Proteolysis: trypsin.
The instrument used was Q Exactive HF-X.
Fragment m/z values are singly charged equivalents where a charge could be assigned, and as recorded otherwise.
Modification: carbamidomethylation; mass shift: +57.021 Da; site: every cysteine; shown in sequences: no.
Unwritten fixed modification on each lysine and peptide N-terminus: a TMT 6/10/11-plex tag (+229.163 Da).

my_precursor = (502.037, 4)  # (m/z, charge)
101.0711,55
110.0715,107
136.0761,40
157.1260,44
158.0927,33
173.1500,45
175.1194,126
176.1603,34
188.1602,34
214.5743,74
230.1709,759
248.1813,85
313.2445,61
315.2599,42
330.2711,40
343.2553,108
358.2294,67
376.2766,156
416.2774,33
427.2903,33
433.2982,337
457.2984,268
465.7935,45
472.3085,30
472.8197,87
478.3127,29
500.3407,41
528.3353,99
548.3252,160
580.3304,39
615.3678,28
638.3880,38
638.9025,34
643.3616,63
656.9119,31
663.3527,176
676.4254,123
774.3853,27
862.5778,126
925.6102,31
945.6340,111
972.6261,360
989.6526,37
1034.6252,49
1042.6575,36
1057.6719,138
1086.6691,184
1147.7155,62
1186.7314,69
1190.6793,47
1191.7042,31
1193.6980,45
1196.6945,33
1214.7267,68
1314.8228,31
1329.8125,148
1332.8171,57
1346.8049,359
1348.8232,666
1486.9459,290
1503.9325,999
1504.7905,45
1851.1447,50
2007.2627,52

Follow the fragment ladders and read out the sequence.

The precursor at m/z 502.037 with charge 4+ has a neutral mass of 2004.119 Da.

y-ion series, C-terminus onward, starting at 19.018 (water plus a proton):
y1 376.2766: +357.2588 = K(+229.16)
y2 433.2982: +57.0216 = G
y3 548.3252: +115.0270 = D
y4 663.3527: +115.0275 = D
What remains between the final y ion and the whole peptide (MH+)? 1341.77 = a gap, left open

Take a proton (1.007) as the start and read the b series from the N-terminus:
b1 343.2553: +342.2480 = L/I with the terminal +229.16
b2 457.2984: +114.0431 = N
b3 528.3353: +71.0369 = A
b4 615.3678: +87.0325 = S
b5 972.6261: +357.2583 = K(+229.16)
b6 1086.6691: +114.0430 = N
b7 1214.7267: +128.0576 = Q

Joining the ladders at b 1214.7267 and y 663.3527: 128.05 = Q

INASKNQQDDGK is the matched peptide, and its calculated mass is 2004.121 Da. These steps cannot tell L from I.

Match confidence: confident
Assignments: intact tag = 230.1709, b(5) = 972.6261, y(2) = 433.2982, b(2) = 457.2984, b(6) = 1086.6691, y(4) = 663.3527, y(3) = 548.3252, y(1) = 376.2766, b(1) = 343.2553, b(3) = 528.3353, a(7) = 1186.7314, b(7) = 1214.7267, Q immonium = 101.0711, a(1) = 315.2599, a(3) = 500.3407, b(4) = 615.3678, y(5)-NH3 = 774.3853